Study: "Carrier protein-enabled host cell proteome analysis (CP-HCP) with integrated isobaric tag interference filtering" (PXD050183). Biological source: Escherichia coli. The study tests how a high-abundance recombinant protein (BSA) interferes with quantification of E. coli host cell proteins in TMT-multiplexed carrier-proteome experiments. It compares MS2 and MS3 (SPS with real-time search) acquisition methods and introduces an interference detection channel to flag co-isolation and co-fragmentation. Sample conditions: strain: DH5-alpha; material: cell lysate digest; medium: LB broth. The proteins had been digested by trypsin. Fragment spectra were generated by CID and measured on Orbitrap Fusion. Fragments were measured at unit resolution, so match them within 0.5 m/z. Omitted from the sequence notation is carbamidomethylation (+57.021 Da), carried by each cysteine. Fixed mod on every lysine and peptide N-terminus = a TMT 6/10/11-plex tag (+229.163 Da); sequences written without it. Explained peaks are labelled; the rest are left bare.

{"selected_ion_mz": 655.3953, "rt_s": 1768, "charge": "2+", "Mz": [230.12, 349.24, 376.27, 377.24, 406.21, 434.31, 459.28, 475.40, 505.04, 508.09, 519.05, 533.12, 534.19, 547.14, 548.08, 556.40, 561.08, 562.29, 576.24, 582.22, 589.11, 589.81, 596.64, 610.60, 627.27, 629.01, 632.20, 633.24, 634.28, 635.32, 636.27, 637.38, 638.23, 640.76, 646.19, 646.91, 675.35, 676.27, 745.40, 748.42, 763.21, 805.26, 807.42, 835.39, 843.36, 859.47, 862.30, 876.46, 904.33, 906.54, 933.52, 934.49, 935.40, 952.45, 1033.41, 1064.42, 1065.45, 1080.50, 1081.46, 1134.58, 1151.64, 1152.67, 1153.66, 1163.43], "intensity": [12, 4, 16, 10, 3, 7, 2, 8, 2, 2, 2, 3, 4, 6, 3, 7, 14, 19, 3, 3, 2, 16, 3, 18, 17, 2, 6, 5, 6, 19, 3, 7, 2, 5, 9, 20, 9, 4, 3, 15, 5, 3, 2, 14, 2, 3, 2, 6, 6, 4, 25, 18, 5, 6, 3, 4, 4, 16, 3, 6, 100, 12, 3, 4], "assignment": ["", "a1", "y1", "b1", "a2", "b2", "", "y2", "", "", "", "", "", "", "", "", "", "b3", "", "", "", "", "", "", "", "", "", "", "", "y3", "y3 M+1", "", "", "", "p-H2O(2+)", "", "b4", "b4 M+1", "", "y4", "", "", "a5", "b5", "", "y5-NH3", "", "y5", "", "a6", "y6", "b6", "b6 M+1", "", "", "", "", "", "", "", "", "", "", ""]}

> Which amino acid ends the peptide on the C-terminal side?
That is lysine (K).

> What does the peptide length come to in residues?
Number of residues: 7.

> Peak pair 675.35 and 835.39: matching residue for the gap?
A gap of 160.04 fits cysteine (C) with carbamidomethylation, residue mass 160.03.

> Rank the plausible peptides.
FGQLCVK
Confidence: 99%
Also possible: nothing close

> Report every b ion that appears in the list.
b1, b2, b3, b4, b5 and b6.

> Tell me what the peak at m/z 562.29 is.
The m/z 562.29 peak is b3, meaning the first 3 residues (FGQ), charge 1+.